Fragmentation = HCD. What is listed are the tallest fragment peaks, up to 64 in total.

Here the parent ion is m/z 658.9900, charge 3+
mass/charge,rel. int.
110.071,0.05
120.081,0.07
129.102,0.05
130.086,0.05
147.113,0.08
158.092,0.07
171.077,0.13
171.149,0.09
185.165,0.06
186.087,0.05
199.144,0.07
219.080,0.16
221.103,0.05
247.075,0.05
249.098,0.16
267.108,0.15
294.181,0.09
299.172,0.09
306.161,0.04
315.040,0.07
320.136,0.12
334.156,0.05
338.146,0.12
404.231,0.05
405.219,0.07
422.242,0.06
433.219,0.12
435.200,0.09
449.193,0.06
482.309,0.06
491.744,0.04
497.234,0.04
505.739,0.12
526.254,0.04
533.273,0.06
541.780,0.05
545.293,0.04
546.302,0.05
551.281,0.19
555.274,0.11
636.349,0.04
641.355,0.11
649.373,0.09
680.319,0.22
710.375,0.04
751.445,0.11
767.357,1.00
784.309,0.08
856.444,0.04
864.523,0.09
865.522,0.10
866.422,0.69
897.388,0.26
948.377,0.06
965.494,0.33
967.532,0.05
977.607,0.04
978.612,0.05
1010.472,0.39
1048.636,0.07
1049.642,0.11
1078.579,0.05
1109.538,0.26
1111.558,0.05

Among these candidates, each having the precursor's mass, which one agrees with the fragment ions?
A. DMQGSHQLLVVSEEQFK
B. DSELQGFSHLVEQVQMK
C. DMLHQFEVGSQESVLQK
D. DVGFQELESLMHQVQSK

Candidate A.

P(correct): 0.99
Assigned peaks:
* 767.357 = y(6)
* 866.422 = y(7)
* 1010.472 = b(9)
* 965.494 = y(8)
* 897.388 = b(8)
* 1109.538 = b(10)
* 680.319 = y(5)
* 551.281 = y(4)
* 219.080 = a(2)
* 505.739 = b(9)(2+)
* 555.274 = b(10)(2+)
* 171.149 = internal VV-CO
* 294.181 = y(2)
* 784.309 = b(7)
* 147.113 = y(1)
* 120.081 = immonium F
* 158.092 = internal QG-CO
* 199.144 = internal VV
* 449.193 = b(8)(2+)
* 533.273 = y(4)-H2O
* 422.242 = y(3)
* 186.087 = internal QG
* 110.071 = immonium H
* 247.075 = b(2)
* 129.102 = y(1)-H2O
* 1078.579 = y(9)
* 404.231 = y(3)-H2O
* 130.086 = y(1)-NH3
* 856.444 = y(15)-NH3(2+)